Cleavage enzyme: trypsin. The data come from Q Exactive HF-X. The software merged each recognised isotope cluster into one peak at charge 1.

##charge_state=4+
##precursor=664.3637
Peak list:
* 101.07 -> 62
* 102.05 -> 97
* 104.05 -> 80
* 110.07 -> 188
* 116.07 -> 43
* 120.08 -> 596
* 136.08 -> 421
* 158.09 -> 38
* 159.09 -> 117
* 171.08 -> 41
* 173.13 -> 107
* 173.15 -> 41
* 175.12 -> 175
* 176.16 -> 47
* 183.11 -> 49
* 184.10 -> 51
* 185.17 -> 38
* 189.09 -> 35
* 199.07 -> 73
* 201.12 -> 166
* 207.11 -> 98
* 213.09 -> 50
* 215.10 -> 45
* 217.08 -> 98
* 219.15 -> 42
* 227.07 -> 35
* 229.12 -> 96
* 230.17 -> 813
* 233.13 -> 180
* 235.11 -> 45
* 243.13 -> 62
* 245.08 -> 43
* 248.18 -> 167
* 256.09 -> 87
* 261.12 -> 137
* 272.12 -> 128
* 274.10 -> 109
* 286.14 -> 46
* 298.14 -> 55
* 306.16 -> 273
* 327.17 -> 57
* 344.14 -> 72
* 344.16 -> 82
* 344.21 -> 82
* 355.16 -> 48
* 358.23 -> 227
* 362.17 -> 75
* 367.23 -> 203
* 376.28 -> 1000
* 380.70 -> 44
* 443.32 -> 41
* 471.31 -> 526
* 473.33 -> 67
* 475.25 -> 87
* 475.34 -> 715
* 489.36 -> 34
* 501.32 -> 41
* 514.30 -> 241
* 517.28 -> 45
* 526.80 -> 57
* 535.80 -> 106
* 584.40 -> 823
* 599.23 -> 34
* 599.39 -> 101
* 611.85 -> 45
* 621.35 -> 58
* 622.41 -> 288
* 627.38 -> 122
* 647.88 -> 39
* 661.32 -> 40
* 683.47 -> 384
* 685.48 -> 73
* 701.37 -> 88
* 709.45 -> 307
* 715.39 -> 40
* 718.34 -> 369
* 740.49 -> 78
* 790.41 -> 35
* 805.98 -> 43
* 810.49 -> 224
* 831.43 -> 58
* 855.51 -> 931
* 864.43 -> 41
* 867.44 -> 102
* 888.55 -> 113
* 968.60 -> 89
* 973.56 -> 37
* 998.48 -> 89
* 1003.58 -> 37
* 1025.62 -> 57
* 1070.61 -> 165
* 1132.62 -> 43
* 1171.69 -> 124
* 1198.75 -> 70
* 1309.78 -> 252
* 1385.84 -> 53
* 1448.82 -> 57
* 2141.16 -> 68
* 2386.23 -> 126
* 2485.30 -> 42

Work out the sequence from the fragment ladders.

Precursor at m/z 664.3637 and 4+, hence neutral mass 2653.426 Da.

Start at 19.018 (water plus a proton) and follow the y series from the C-terminus:
y1 376.28: +357.26 = K(+229.16)
y2 475.34: +99.06 = V
y3 622.41: +147.07 = F
y4 709.45: +87.04 = S
y5 810.49: +101.04 = T
y6 973.56: +163.07 = Y
y7 1070.61: +97.05 = P
From the final y ion to the full peptide (MH+): 1583.82 = a gap (residues unknown)

The b-ion series, read from the N-terminus, with a start of 1.007 (one proton):
b1 358.23: +357.22 = Q with the terminal +229.16
b2 471.31: +113.08 = L/I
b3 584.40: +113.09 = L/I
b4 683.47: +99.07 = V
b5 740.49: +57.02 = G
b6 855.51: +115.02 = D
b7 968.60: +113.09 = L/I
b8 1025.62: +57.02 = G

Given the precursor mass, the b ion at 1025.62 and the y ion at 1070.61 break bonds that are 559.21 apart: a gap (residues unknown)

Result: (+229.16)-QLLVGDLG<559.21>PYTSFVK(+229.16), incomplete where a mass is shown. Leu and Ile weigh the same, so both are written L.

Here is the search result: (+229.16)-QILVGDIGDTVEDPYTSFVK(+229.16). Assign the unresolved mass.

559.21 Da is DTVED, whose residues add up to 559.213.
Peptide mass: 2653.426 Da (calculated).

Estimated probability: 99%
Peak labels:
mz,ion
101.07,imm Q
102.05,imm E
120.08,imm F
136.08,imm Y
171.08,internal TS-H2O
173.13,internal TV-CO
183.11,internal TV-H2O
189.09,internal TS
199.07,internal DT-H2O
201.12,internal TV
207.11,internal SF-CO
213.09,internal DP
217.08,internal DT
227.07,internal ED-H2O
229.12,internal DI
230.17,intact tag
233.13,internal PY-CO
235.11,internal SF
245.08,internal ED
256.09,internal GDT-H2O
261.12,internal PY
272.12,internal VGD
274.10,internal GDT
286.14,internal GDI
344.14,internal VED
344.16,internal PYT-H2O
358.23,b1
362.17,internal PYT
376.28,y1
443.32,a2
471.31,b2
475.34,y2
526.80,y7-H2O++
584.40,b3
622.41,y3
683.47,b4
709.45,y4
740.49,b5
810.49,y5
855.51,b6
968.60,b7
973.56,y6
1025.62,b8
1070.61,y7